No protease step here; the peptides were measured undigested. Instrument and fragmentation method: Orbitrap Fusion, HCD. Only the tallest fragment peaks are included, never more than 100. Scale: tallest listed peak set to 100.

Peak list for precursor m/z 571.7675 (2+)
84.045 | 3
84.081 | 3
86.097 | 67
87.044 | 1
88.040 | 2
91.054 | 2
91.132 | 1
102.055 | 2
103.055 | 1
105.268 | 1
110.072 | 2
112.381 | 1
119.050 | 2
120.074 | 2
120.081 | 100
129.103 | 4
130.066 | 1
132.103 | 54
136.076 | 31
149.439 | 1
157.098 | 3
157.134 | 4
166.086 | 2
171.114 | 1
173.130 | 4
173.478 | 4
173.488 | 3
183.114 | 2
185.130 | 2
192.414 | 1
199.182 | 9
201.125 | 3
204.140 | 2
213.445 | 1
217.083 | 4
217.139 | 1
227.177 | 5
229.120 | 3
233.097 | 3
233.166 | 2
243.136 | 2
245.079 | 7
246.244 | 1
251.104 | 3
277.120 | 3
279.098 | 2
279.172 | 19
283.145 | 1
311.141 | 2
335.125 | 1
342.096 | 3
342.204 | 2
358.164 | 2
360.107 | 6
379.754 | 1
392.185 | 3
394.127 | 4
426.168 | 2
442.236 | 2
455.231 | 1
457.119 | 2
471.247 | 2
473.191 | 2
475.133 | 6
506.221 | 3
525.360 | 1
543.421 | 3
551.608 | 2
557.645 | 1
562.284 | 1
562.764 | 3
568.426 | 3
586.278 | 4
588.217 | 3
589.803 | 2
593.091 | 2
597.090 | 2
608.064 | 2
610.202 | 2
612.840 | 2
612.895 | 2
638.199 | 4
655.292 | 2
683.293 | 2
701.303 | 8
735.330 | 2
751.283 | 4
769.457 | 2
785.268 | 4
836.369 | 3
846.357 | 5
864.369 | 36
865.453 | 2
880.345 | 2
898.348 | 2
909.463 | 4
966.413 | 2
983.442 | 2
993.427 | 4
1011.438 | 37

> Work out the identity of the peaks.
{"132.103": "y1 +L", "279.172": "y2 +F", "442.236": "y3 +Y", "227.177": "b2 +LL", "342.204": "b3 +D", "471.247": "b4 +E", "586.278": "b5 +D", "701.303": "b6 +D", "864.369": "b7 +Y", "1011.438": "b8 +F", "898.348": "y7-H2O", "683.293": "b6-H2O", "846.357": "b7-H2O", "993.427": "b8-H2O", "199.182": "a2", "836.369": "a7", "983.442": "a8", "562.764": "precursor-H2O^2", "201.125": "internal-LD-CO", "217.083": "internal-DE-CO", "229.120": "internal-LD", "245.079": "internal-DE", "251.104": "internal-DY-CO", "279.098": "internal-DY", "283.145": "internal-YF-CO", "311.141": "internal-YF", "342.096": "internal-DED-H2O", "358.164": "internal-LDE", "360.107": "internal-DED", "394.127": "internal-DDY", "426.168": "internal-DYF", "473.191": "internal-LDED", "475.133": "internal-DEDD", "84.045": "immonium E-H2O", "86.097": "immonium L/I", "88.040": "immonium D", "102.055": "immonium E", "120.081": "immonium F", "136.076": "immonium Y"}

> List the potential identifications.
LLDEDDYFL (high)

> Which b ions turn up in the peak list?
b2, b3, b4, b5, b6, b7 and b8.

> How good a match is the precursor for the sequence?
Theory gives m/z 571.7662; the error is then +2.2 ppm.

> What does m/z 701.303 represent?
Assignment for m/z 701.303: b6, i.e. the first 6 residues (LLDEDD), charge 1+.

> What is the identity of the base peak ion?
The peak at m/z 120.081 is assigned to immonium F, which represents the immonium ion of phenylalanine.